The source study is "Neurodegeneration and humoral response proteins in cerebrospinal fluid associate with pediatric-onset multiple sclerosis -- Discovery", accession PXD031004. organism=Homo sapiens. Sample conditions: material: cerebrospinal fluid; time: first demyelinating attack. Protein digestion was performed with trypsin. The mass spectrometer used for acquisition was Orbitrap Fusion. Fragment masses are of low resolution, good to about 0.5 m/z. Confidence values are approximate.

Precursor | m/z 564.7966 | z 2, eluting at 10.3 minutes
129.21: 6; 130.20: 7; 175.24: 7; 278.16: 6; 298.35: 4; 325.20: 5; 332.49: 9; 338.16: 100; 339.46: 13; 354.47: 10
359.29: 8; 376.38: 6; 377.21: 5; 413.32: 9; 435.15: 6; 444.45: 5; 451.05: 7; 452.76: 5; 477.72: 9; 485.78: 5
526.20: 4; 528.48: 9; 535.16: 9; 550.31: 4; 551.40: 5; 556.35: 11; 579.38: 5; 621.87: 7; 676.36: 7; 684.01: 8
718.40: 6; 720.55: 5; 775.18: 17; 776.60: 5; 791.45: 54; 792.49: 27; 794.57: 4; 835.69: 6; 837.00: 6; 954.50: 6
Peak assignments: a1 129.21 | y1 175.24 | b3-H2O 325.20 | y2 338.16 | y3-H2O 435.15 | b8++ or y8-H2O++ 477.72 | y4 550.31 | a5 551.40 | b5 579.38 | b6 676.36 | b7 791.45 | b7 M+1 792.49
Candidates, best first:
  RVSVHPDYR	moderate, 75%